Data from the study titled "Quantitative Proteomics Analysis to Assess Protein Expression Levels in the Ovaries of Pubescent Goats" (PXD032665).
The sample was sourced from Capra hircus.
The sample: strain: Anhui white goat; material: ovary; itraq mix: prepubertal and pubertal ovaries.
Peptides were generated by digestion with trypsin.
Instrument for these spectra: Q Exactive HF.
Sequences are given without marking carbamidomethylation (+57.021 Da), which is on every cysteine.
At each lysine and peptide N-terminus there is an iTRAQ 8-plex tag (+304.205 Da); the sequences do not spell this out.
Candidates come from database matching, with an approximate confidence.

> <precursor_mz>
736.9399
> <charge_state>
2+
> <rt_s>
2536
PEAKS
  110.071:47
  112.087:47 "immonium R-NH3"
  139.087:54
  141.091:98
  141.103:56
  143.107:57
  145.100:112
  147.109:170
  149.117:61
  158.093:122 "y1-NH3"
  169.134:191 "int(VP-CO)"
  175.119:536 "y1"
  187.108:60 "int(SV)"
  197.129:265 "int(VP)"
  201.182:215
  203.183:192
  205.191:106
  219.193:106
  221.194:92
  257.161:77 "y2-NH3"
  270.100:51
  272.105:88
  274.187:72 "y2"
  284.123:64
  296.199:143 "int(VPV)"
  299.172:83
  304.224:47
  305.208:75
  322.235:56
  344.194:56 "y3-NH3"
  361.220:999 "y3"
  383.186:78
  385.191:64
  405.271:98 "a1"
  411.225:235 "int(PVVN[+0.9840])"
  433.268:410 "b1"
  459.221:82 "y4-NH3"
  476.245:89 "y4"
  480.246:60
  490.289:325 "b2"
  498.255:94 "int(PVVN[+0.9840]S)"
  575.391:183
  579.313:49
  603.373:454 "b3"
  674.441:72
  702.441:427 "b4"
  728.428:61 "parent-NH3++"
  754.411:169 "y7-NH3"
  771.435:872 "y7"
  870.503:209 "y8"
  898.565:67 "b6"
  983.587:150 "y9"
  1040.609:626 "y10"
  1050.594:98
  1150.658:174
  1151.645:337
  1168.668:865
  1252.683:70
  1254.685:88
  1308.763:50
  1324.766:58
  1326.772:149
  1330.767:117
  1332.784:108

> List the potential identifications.
1. QGLVPVVN[+0.9840]SVR (confidence 0.99)